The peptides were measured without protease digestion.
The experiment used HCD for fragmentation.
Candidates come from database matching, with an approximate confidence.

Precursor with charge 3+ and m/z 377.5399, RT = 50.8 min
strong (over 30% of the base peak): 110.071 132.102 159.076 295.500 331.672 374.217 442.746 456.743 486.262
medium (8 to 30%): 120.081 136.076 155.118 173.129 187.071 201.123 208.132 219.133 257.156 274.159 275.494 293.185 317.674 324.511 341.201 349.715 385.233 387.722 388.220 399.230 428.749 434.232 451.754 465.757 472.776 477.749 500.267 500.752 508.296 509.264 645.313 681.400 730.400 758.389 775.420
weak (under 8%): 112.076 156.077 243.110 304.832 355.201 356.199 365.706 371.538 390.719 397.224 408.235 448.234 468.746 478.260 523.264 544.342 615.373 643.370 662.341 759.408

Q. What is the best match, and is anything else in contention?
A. DAYRRIHSL
ID confidence: 99%
Competing matches: none in contention

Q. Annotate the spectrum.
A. imm(H) at 110.071, b5++ at 331.672, b7++ at 456.743, y1 at 132.102, a2 at 159.076, y2 at 219.133, imm(Y) at 136.076, b6++ at 388.220, b6-NH3 at 758.389, b5-NH3 at 645.313, b6 at 775.420, b2 at 187.071, y7++ at 472.776, y8++ at 508.296, y2-H2O at 201.123, b8++ at 500.267, b7-NH3++ at 448.234, p-H2O+++ at 371.538, y3 at 356.199, b5 at 662.341

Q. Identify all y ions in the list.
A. y1, y2, y3, y7 and y8.

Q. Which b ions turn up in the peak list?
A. b2, b5, b6, b7 and b8.

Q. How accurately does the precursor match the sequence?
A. The expected m/z is 377.5404, making the error -1.2 ppm.